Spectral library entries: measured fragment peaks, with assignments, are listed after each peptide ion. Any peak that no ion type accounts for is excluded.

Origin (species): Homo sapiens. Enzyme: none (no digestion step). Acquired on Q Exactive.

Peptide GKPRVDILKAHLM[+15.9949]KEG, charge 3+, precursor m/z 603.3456
(169.097 64) [b_2-NH3]
(186.124 84) [b_2]
(187.071 149) [y_2-H2O]
(365.684 76) [y_6^2]
(465.248 64) [y_8^2]
(468.261 61) [internal PRVD]
(530.837 117) [b_10-H2O^2]
(653.376 299) [b_6]
(730.352 244) [y_6]
(737.393 80) [y_7-CH4SO]
(738.430 170) [b_13^2]
(766.457 234) [b_7]
(801.395 118) [y_7]
(879.542 599) [b_8]
(929.493 74) [y_8]
(1007.641 127) [b_9]
(1078.671 243) [b_10]
(1215.737 294) [b_11]
(1300.828 131) [a_12]
(1328.824 231) [b_12]
(1411.853 329) [b_13-CH4SO]
(1558.909 146) [y_14-CH4SO]
(1603.953 370) [b_14]
(1622.915 286) [y_14]
(1668.988 489) [b_15-CH4SO]
(1714.988 471) [b_15-H2O]
(1732.985 999) [b_15]
Probability: 99%